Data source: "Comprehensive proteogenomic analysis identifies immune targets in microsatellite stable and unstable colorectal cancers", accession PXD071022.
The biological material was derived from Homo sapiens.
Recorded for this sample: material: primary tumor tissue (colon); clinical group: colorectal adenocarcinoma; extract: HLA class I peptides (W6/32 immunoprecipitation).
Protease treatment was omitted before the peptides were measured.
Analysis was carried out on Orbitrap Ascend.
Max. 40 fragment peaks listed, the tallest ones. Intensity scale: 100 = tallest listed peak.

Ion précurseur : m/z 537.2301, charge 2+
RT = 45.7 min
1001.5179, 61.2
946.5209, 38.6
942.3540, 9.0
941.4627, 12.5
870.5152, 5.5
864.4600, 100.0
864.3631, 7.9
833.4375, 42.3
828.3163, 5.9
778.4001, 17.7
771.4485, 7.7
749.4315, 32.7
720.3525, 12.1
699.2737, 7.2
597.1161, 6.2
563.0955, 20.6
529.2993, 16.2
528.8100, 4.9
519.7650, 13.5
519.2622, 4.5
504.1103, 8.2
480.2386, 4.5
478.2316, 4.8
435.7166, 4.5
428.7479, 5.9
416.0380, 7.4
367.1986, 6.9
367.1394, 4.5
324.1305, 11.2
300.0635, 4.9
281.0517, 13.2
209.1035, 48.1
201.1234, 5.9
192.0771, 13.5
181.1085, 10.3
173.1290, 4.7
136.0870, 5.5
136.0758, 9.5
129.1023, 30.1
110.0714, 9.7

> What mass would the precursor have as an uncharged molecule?
It comes to 1072.446 Da, via (m/z − 1.00728) × 2.

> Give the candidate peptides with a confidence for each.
{"AHDPDYENI": "firm, 99%"}

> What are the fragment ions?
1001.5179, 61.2 ?
946.5209, 38.6 ?
942.3540, 9.0 b(8)
941.4627, 12.5 ?
870.5152, 5.5 ?
864.4600, 100.0 ?
864.3631, 7.9 ?
833.4375, 42.3 ?
828.3163, 5.9 b(7)
778.4001, 17.7 ?
771.4485, 7.7 ?
749.4315, 32.7 ?
720.3525, 12.1 ?
699.2737, 7.2 b(6)
597.1161, 6.2 ?
563.0955, 20.6 ?
529.2993, 16.2 ?
528.8100, 4.9 ?
519.7650, 13.5 ?
519.2622, 4.5 ?
504.1103, 8.2 ?
480.2386, 4.5 ?
478.2316, 4.8 ?
435.7166, 4.5 ?
428.7479, 5.9 ?
416.0380, 7.4 ?
367.1986, 6.9 ?
367.1394, 4.5 ?
324.1305, 11.2 b(3)
300.0635, 4.9 ?
281.0517, 13.2 ?
209.1035, 48.1 b(2)
201.1234, 5.9 ?
192.0771, 13.5 ?
181.1085, 10.3 a(2)
173.1290, 4.7 ?
136.0870, 5.5 ?
136.0758, 9.5 imm Y
129.1023, 30.1 ?
110.0714, 9.7 imm H
Further peaks fit a co-eluting peptide: AHDGQRIYI [z=2] - 749.4315 y(6); 778.4001 b(7); 864.4600 y(7); 941.4627 b(8); 1001.5179 y(8)